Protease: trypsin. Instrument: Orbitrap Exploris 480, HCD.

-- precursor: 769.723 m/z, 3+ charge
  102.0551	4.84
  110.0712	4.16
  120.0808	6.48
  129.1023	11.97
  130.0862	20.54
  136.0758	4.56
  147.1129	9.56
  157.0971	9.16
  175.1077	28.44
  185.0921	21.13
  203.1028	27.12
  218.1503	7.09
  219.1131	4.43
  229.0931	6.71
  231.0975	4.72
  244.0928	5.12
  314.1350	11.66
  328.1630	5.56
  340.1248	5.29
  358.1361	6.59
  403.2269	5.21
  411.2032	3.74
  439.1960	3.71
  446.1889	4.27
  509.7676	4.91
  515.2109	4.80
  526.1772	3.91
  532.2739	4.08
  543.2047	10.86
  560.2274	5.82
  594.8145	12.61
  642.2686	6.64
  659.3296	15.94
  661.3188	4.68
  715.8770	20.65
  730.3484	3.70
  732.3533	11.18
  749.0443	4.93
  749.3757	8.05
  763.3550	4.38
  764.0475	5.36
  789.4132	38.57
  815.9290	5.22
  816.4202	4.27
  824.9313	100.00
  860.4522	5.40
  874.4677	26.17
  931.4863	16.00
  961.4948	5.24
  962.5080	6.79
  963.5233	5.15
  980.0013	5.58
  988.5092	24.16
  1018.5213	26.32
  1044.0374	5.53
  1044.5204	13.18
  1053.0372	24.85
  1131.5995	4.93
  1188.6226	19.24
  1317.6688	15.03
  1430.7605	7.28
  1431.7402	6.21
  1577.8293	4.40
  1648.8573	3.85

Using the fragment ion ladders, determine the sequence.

The neutral mass of the precursor (m/z 769.723, 3+) is 2306.147 Da.

y ions: C-terminus first, starting mass water plus a proton (19.018):
y1 147.1129: +128.0951 = K
y2 218.1503: +71.0374 = A
y4 403.2269: +185.0766 = a mass that would fit A + N, or G + Q
y5 532.2739: +129.0470 = E
y6 661.3188: +129.0449 = E
y7 732.3533: +71.0345 = A
y8 860.4522: +128.0989 = K
y9 961.4948: +101.0426 = T
y10 1018.5213: +57.0265 = G
y11 1131.5995: +113.0782 = L/I
y12 1188.6226: +57.0231 = G
y13 1317.6688: +129.0462 = E
y14 1430.7605: +113.0917 = L/I
y15 1577.8293: +147.0688 = F
y16 1648.8573: +71.0280 = A
How far from the last y ion to MH+? 658.30 = a gap (residues unknown)

b series from the N-terminal end, starting value H+ (1.007):
b2 203.1028: +202.0955 = a mass that would fit A + M, or C + V, or T + T
b4 446.1889: +243.0861 = a mass that would fit D + Q, or E + N, or G + W
b5 560.2274: +114.0385 = N

From b 560.2274, y 1648.8573 and the neutral mass: 99.08 = V

What the steps support is [202.0955][243.0861]NVAFLEGLGTKAEE[185.0766]AK; they leave the rest open. Each L may be isoleucine.

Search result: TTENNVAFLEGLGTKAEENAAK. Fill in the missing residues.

TT accounts for the 202.0955 gap (calc. 202.095).
EN accounts for the 243.0861 gap (calc. 243.086).
NA accounts for the 185.0766 gap (calc. 185.080).
Total: 2306.139 Da calculated, 2306.147 Da from the precursor.

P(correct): 0.99
Annotation:
  147.11 y1
  218.15 y2
  403.23 y4
  532.27 y5
  661.32 y6
  732.35 y7
  860.45 y8
  961.49 y9
  1018.52 y10
  509.77 y10^2+
  1131.60 y11
  1188.62 y12
  594.81 y12^2+
  1317.67 y13
  659.33 y13^2+
  1430.76 y14
  715.88 y14^2+
  1577.83 y15
  789.41 y15^2+
  1648.86 y16
  824.93 y16^2+
  874.47 y17^2+
  931.49 y18^2+
  988.51 y19^2+
  1053.04 y20^2+
  203.10 b2
  446.19 b4
  560.23 b5
  129.10 y1-H2O
  130.09 y1-NH3
  815.93 y16-H2O^2+
  816.42 y16-NH3^2+
  980.00 y19-NH3^2+
  1044.04 y20-H2O^2+
  1044.52 y20-NH3^2+
  185.09 b2-H2O
  314.14 b3-H2O
  543.20 b5-NH3
  642.27 b6-NH3
  175.11 a2
  764.05 prec-NH3^3+
  219.11 internal AF
  229.09 internal NN
  231.10 internal TE
  244.09 internal EN
  328.16 internal NNV
  340.12 internal ENN-H2O
  358.14 internal ENN
  102.06 immonium E
  120.08 immonium F